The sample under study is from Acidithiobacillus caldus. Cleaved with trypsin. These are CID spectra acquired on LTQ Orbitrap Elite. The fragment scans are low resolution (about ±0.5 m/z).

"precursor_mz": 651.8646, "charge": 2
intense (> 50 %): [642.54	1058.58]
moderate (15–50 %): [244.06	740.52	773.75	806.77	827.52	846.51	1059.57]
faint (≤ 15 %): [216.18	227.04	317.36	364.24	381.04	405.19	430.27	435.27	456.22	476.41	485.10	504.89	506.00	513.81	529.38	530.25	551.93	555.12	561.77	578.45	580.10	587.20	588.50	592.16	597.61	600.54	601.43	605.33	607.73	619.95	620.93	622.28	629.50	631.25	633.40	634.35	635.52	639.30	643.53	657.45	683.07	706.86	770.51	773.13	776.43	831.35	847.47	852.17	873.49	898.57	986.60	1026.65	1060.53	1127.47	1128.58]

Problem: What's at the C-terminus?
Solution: That is arginine (R).

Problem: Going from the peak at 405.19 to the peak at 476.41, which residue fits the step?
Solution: The difference is 71.22, which corresponds to alanine (A), residue mass 71.04.

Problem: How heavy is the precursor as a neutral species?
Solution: Neutral mass = 2 × (m/z − 1.00728) = 1301.715 Da.

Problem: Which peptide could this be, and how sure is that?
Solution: FEQAGLQVIAAR [secure, 99%]

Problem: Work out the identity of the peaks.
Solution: 317.36: y(3), 405.19: b(3), 430.27: y(4), 476.41: b(4), 513.81: y(10)++, 529.38: y(5), 530.25: y(5) iso1, 578.45: y(11)++, 642.54: prec-H2O++, 657.45: y(6), 770.51: y(7), 827.52: y(8), 873.49: b(8), 898.57: y(9), 986.60: b(9), 1026.65: y(10), 1128.58: b(11)

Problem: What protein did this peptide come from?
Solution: Nucleoside diphosphate kinase (ndk, A0A1E7YTN7), residues 27 to 38.

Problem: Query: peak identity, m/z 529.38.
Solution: The peak at m/z 529.38 is the ion y(5), which here means the last 5 residues (VIAAR), charge 1+.